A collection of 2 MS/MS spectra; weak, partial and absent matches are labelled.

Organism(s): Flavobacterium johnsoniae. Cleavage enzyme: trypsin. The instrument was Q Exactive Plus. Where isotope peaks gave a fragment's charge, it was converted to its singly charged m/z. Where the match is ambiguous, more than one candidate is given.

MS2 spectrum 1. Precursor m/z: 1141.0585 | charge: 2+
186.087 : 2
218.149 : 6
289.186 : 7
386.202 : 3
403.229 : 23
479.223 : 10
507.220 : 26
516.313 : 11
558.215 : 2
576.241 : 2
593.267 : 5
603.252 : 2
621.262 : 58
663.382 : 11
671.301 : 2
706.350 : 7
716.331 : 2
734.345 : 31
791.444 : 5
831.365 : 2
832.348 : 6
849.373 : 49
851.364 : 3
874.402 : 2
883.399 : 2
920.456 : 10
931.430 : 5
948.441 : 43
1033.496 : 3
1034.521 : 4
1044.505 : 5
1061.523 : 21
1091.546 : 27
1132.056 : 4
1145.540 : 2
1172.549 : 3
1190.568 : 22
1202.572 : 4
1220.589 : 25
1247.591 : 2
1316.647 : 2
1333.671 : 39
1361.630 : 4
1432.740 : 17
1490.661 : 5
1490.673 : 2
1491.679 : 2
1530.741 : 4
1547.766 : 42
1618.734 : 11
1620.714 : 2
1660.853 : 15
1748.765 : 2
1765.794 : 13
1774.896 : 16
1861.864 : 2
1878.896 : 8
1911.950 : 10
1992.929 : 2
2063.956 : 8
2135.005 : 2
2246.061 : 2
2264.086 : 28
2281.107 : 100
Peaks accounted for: -
Rank 1: no confident match

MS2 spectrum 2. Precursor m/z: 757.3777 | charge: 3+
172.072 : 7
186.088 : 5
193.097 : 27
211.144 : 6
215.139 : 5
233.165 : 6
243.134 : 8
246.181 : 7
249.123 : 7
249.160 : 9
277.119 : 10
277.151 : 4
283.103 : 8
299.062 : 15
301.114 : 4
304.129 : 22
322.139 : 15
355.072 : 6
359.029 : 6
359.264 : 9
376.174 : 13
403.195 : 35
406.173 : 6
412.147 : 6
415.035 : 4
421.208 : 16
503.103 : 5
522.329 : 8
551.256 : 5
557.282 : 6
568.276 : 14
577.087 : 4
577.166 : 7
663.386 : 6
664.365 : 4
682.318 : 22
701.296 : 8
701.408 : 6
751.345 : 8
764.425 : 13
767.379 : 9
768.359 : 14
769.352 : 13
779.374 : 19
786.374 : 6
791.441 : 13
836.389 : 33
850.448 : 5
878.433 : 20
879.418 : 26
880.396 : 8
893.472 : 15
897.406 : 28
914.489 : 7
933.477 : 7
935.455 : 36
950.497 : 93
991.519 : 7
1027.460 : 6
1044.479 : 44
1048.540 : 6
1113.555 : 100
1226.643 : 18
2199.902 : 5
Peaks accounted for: 246.181 is y2 +VK | 359.264 is y3 +L | 522.329 is y4 +Y | 764.425 is y6 +NQ | 893.472 is y7 +E | 950.497 is y8 +G | 1113.555 is y9 +Y | 557.282 is y9^2 | 1226.643 is y10 +L | 322.139 is b2 +(+57.02)-YT | 421.208 is b3 +V | 568.276 is b4 +F | 682.318 is b5 +N | 769.352 is b6 +S | 897.406 is b7 +Q | 1044.479 is b8 +F | 304.129 is b2-18 | 403.195 is b3-18 | 751.345 is b6-18 | 1027.460 is b8-17 | 193.097 is a1 | 283.103 is internal-GEN-18 | 301.114 is internal-GEN | 406.173 is internal-NQY
Rank 1: (+57.02)-YTVFNSQFLYGENQYLVK [likely]